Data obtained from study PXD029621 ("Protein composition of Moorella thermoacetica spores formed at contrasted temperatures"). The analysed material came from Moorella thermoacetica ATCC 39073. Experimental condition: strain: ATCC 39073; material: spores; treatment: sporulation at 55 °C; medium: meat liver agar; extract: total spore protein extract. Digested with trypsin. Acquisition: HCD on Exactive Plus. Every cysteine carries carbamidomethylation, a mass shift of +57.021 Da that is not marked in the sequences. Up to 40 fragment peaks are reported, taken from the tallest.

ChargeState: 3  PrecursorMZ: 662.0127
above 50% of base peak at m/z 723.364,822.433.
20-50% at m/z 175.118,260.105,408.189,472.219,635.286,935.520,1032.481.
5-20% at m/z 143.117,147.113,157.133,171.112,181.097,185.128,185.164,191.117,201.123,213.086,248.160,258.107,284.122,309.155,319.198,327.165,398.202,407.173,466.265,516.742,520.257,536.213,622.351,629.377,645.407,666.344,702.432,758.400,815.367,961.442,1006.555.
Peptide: AVANAELTLDDIEQNVIR [low, 60%] or anything else [low, 40%]
Measured neutral mass: 1983.016 Da
Peak annotations:
175.118: y1
171.112: b2
758.400: y6
143.117: a2
629.377: y5